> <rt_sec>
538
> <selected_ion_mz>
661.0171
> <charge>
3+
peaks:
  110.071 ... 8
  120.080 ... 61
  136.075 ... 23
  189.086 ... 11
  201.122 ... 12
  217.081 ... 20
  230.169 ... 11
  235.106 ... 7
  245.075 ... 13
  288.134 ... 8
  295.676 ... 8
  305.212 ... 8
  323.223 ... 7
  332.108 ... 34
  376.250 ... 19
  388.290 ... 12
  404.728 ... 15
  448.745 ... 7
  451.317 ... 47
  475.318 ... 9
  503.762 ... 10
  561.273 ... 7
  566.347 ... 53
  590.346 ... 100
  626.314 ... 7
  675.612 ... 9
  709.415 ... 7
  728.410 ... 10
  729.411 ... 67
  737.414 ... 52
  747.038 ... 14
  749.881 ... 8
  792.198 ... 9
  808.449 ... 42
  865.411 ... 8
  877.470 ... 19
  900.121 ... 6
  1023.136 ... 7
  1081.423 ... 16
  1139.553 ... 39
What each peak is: 120.080 [imm F], 136.075 [imm Y], 189.086 [int SE-CO], 217.081 [int SE], 245.075 [int ED], 305.212 [cleaved tag], 332.108 [int SED], 376.250 [b1+], 451.317 [y1+], 475.318 [b2+], 566.347 [y2+], 590.346 [b3+], 709.415 [a4+], 729.411 [y3+], 737.414 [b4+], 808.449 [b5+], 877.470 [b6-H2O+], 1139.553 [b8+]
ID: (+304.21)-AVDFASEDIYDK(+304.21)
Estimated confidence: very strong, 99%
Modifications: a TMTpro tag on the N-terminus and a TMTpro tag on K12
Chemical formula: C77[13C]14H139N15[15N]4O29
Monoisotopic mass: 1980.0337 Da
Mass error: -2.1 ppm
Intensity explained: 75%
Cleavages seen: 9 of 11
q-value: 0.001
Protein: Very-long-chain 3-oxoacyl-CoA reductase (HSD17B12, Q53GQ0)
Residues: 106-117
Neutral mass: 1980.029 Da
Cleavage: one end was not made by the enzyme
Order taken from the database: S6-D8

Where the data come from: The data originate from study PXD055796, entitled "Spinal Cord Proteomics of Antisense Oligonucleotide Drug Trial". The sample was obtained from Homo sapiens. Experimental condition: run type: fraction series; material: spinal cord tissue; extract: high-pH reversed-phase peptide fraction; fraction: 58. Protease: trypsin. Precursors were fragmented using HCD; instrument: Orbitrap Astral.